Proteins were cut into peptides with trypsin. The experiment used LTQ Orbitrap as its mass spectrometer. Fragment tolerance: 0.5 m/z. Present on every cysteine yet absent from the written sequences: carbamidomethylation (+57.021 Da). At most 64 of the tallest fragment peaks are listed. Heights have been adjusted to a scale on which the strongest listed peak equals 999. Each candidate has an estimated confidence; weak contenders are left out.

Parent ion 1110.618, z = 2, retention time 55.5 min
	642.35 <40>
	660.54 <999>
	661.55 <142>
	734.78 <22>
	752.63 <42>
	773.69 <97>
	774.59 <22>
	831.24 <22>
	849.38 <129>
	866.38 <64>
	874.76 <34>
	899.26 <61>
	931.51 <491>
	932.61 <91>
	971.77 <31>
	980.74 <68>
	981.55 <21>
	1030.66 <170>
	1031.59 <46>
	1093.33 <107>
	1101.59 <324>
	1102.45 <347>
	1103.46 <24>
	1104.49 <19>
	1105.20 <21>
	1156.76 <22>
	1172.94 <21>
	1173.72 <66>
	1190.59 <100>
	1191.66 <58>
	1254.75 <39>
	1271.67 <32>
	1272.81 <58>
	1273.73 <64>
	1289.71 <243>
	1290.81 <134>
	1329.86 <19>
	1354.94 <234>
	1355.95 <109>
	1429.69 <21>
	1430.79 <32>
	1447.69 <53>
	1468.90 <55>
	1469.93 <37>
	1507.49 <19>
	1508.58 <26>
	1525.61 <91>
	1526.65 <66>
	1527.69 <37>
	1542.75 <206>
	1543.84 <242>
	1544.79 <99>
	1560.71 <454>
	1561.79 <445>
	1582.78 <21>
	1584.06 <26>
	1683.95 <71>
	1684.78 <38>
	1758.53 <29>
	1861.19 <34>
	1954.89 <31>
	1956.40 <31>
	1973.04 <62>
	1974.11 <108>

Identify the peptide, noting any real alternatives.
FLYITNNPNIVGTIPTTITK (confidence 99%)

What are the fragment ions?
660.54  y6
931.51  y9
1560.71  b14
1561.79  b14 M+1
1102.45  p-NH3^2
1101.59  p-H2O^2
1289.71  b11
1543.84  b14-NH3
1354.94  y13
1542.75  b14-H2O
1030.66  y10
661.55  y6 M+1
1290.81  b11 M+1
849.38  b7-NH3
1355.95  y13 M+1
1190.59  b10
1544.79  b14-NH3 M+1
773.69  y7
932.61  y9 M+1
1683.95  y16
980.74  y18^2
1173.72  b10-NH3
866.38  b7
1973.04  b18
899.26  y17^2
1191.66  b10 M+1
1272.81  b11-NH3
1468.90  y14
1447.69  b13
1031.59  y10 M+1
752.63  b6
642.35  y6-H2O
1684.78  y16 M+1
1469.93  y14 M+1
874.76  y8
1430.79  b13-NH3
1271.67  b11-H2O
774.59  y7 M+1
1429.69  b13-H2O
1582.78  y15
1329.86  b12-NH3

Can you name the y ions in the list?
y6, y7, y8, y9, y10, y13, y14, y15, y16, y17 and y18.

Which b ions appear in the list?
b6, b7, b10, b11, b13, b14 and b18.